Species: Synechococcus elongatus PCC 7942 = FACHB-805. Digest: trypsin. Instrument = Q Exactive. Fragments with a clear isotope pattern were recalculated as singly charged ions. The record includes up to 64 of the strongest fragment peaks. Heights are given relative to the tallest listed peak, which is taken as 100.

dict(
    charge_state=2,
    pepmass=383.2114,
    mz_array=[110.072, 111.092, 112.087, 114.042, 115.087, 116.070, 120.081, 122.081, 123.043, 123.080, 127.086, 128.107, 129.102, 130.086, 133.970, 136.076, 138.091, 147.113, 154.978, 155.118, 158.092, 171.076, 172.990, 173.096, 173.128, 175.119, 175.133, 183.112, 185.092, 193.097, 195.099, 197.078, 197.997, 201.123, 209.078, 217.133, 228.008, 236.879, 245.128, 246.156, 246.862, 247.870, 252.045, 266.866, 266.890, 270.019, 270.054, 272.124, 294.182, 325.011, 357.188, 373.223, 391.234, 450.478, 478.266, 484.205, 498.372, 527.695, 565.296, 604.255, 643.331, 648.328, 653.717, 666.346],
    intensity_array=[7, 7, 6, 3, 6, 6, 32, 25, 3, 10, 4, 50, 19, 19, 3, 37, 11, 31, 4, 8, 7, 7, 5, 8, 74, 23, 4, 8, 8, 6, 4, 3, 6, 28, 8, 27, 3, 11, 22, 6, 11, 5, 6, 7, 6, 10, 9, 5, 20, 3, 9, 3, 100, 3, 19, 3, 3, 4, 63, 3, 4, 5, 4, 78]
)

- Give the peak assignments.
  120.081 [immonium F]; 129.102 [y1-H2O]; 130.086 [y1-NH3]; 147.113 [y1]; 173.128 [a2]; 183.112 [b2-H2O]; 185.092 [int SP]; 201.123 [b2]; 217.133 [int PF-CO]; 245.128 [int PF]; 272.124 [int SSP]; 294.182 [y2]; 373.223 [y3-H2O]; 391.234 [y3]; 478.266 [y4]; 565.296 [y5]; 666.346 [y6]

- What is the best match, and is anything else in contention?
  VTSSPFK (confidence 0.99)